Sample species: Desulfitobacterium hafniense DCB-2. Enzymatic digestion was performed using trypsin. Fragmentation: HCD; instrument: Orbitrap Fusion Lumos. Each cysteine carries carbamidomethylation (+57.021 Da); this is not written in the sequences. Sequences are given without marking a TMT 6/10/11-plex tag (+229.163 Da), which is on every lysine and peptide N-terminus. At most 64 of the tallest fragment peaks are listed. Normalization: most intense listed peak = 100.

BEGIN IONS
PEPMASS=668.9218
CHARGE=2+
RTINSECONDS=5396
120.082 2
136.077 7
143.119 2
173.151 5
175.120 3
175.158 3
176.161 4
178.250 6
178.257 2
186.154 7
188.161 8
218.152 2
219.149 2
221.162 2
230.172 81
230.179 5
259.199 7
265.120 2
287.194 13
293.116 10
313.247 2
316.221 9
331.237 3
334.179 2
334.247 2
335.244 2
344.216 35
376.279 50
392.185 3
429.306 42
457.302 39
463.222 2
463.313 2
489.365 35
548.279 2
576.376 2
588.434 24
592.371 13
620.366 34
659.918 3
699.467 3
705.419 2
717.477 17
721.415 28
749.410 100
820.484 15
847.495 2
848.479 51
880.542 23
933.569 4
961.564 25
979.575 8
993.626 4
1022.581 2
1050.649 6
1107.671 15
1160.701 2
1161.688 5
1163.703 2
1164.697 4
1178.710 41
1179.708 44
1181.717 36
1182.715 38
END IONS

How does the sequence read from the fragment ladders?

Given a precursor m/z of 668.9218 and a charge of 2+, the neutral mass equals 1335.829 Da.

Beginning at water plus a proton (19.018), read the y ions from the C-terminus:
y1 376.279: +357.261 = K(+229.16)
y2 489.365: +113.086 = L/I
y3 588.434: +99.069 = V
y4 717.477: +129.043 = E
y5 880.542: +163.065 = Y
y6 993.626: +113.084 = L/I
y7 1050.649: +57.023 = G
Going from the last y ion to the whole peptide (MH+): 286.19 = G with the terminal +229.16

The b ions, taken from the N-terminus, build up from a proton (1.007):
b1 287.194: +286.187 = G with the terminal +229.16
b2 344.216: +57.022 = G
b3 457.302: +113.086 = L/I
b4 620.366: +163.064 = Y
b5 749.410: +129.044 = E
b6 848.479: +99.069 = V
b7 961.564: +113.085 = L/I
Last b -> MH+ - H2O (whole peptide): 357.26 = K(+229.16)

The sequence assigned to this spectrum is GGIYEVLK, and its computed mass is 1335.817 Da. The steps do not tell L from I, so the letters chosen there are not shown by the ladders.

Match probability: 0.99
Fragment annotation: 136.08 -> imm. Y | 230.17 -> tag ion | 259.20 -> a1 | 265.12 -> int. YE-28 | 287.19 -> b1 | 293.12 -> int. YE | 316.22 -> a2 | 334.18 -> int. GIY | 344.22 -> b2 | 376.28 -> y1 | 392.19 -> int. YEV | 429.31 -> a3 | 457.30 -> b3 | 463.22 -> int. GIYE | 489.37 -> y2 | 588.43 -> y3 | 592.37 -> a4 | 620.37 -> b4 | 659.92 -> precursor-18^2+ | 699.47 -> y4-18 | 717.48 -> y4 | 721.42 -> a5 | 749.41 -> b5 | 820.48 -> a6 | 848.48 -> b6 | 880.54 -> y5 | 933.57 -> a7 | 961.56 -> b7 | 993.63 -> y6 | 1050.65 -> y7